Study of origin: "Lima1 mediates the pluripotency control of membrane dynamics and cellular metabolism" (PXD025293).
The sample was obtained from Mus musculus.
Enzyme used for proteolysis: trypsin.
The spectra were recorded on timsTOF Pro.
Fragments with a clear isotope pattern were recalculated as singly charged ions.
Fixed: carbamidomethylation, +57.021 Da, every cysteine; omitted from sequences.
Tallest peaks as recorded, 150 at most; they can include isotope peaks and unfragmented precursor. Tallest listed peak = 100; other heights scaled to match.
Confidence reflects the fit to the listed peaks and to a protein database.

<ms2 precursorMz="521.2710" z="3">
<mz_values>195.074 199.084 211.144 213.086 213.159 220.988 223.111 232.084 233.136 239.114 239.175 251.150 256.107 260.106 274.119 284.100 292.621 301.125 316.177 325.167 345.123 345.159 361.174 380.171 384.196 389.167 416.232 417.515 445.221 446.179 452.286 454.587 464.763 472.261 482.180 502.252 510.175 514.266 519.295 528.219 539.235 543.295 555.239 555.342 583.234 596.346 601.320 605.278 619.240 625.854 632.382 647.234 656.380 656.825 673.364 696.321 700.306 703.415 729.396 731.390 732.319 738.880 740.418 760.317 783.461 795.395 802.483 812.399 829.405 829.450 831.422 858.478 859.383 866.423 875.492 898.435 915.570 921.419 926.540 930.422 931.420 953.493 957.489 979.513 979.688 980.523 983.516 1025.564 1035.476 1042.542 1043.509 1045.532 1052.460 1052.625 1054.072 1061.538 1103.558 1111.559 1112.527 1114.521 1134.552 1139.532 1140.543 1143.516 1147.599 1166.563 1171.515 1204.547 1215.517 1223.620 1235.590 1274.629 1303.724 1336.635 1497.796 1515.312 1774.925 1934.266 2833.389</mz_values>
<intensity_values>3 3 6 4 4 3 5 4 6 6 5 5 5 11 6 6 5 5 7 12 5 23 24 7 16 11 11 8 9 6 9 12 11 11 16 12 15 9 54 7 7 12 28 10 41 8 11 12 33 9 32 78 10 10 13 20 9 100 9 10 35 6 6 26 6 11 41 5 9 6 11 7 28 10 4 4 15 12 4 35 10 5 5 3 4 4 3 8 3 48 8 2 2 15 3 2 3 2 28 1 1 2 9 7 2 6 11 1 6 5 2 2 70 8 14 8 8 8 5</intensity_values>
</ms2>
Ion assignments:
195.074 → b2-64
345.159 → ALC internal
389.167 → GGHH internal
446.179 → b5-64
482.180 → a5
510.175 → b5
519.295 → y4
583.234 → b6-64
619.240 → a6
632.382 → y5
647.234 → b6
696.321 → b7-64
703.415 → y6
732.319 → a7
760.317 → b7
802.483 → y7
859.383 → b8
866.423 → b9-64
915.570 → y8
930.422 → b9
931.420 → b9 iso1
979.513 → b10-64
980.523 → b10-64 iso1
1043.509 → b10
1052.625 → y9
1139.532 → b11-64
1303.724 → y12
Shortlist: {"(-18.01)-EM(+15.99)GGHHIVALCVLK": 0.90}
Precursor error: +0.4 ppm
Share of listed intensity explained: 50%
Protein's organism: Mus musculus
Precursor neutral mass: 1560.791 Da